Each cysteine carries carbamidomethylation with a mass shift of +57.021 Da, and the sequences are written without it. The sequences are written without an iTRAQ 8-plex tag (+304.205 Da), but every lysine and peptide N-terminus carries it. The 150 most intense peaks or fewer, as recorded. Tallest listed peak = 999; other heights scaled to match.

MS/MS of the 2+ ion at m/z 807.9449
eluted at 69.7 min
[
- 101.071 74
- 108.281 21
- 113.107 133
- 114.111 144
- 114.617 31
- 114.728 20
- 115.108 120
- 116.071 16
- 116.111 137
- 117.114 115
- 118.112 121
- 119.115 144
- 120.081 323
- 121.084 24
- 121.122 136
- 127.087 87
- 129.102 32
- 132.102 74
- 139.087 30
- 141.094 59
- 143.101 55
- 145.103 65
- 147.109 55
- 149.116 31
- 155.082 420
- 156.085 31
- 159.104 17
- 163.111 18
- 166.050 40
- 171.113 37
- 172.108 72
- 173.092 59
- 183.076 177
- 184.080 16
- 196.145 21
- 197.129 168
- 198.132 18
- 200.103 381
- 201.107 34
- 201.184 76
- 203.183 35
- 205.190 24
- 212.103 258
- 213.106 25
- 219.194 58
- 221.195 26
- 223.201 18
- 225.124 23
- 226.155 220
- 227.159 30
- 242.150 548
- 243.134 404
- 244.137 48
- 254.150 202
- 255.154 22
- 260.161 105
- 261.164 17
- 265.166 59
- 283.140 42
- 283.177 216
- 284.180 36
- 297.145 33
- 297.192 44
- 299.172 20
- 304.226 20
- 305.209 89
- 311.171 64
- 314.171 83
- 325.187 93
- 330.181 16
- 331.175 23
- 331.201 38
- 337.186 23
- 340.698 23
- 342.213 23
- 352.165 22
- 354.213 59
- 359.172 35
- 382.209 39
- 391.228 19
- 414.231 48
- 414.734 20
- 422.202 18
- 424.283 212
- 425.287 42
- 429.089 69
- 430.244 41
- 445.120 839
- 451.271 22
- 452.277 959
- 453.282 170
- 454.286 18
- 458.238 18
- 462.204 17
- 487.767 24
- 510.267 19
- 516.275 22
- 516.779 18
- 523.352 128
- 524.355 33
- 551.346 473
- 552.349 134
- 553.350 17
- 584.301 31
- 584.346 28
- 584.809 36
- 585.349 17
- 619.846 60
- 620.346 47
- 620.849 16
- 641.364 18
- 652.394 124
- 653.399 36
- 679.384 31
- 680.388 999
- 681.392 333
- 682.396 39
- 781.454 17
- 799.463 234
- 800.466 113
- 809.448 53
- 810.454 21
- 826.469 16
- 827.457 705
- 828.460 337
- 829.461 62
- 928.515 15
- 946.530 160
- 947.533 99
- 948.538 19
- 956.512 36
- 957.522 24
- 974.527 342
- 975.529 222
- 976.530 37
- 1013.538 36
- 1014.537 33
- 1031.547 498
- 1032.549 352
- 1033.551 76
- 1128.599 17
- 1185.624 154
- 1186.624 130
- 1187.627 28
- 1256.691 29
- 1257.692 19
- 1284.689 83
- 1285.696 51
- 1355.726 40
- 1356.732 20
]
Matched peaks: 101.071 immonium Q | 113.107 reporter ion | 114.111 reporter ion | 115.108 reporter ion | 116.111 reporter ion | 117.114 reporter ion | 118.112 reporter ion | 119.115 reporter ion | 121.122 reporter ion | 127.087 internal GP-CO | 132.102 y1 | 155.082 internal GP | 156.085 internal GP M+1 | 171.113 internal VA | 172.108 internal AQ-CO | 200.103 internal AQ | 201.107 internal AQ M+1 | 212.103 internal GPG | 213.106 internal GPG M+1 | 242.150 y2-H2O | 243.134 y2-NH3 | 244.137 y2-NH3 M+1 | 254.150 internal PGV | 255.154 internal PGV M+1 | 260.161 y2 | 261.164 y2 M+1 | 299.172 internal VAQ | 305.209 cleaved tag | 311.171 internal GPGV | 314.171 y3-NH3 | 325.187 internal PGVA | 331.201 y3 | 352.165 internal FFG | 359.172 internal FGPG | 424.283 a1 | 425.287 a1 M+1 | 452.277 b1 | 453.282 b1 M+1 | 454.286 b1 M+2 | 523.352 a2 | 524.355 a2 M+1 | 551.346 b2 | 552.349 b2 M+1 | 553.350 b2 M+2 | 584.346 y6 | 585.349 y6 M+1 | 641.364 y7 | 652.394 a3 | 653.399 a3 M+1 | 680.388 b3 | 681.392 b3 M+1 | 682.396 b3 M+2 | 799.463 a4 | 800.466 a4 M+1 | 827.457 b4 | 828.460 b4 M+1 | 829.461 b4 M+2 | 946.530 a5 | 947.533 a5 M+1 | 948.538 a5 M+2 | 956.512 b5-H2O | 957.522 b5-H2O M+1 | 974.527 b5 | 975.529 b5 M+1 | 976.530 b5 M+2 | 1013.538 b6-H2O | 1014.537 b6-H2O M+1 | 1031.547 b6 | 1032.549 b6 M+1 | 1033.551 b6 M+2 | 1128.599 b7 | 1185.624 b8 | 1186.624 b8 M+1 | 1187.627 b8 M+2 | 1256.691 a9 | 1257.692 a9 M+1 | 1284.689 b9 | 1285.696 b9 M+1 | 1355.726 b10 | 1356.732 b10 M+1
Best candidate: FVEFFGPGVAQL 0.99
Modifications: only the fixed ones; Chemical formula: C72[13C]7H115N16[15N]O19; Precursor error: -0.5 ppm; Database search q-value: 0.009; Observed mass: 1613.875 Da; Stretches of unproven order: none

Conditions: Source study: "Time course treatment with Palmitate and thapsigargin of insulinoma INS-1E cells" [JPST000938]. Sample species: Rattus rattus. The sample: material: INS-1E insulinoma cells; strain: INS-1E. The protease used was trypsin. How were the spectra acquired? On LTQ Orbitrap Velos, using HCD.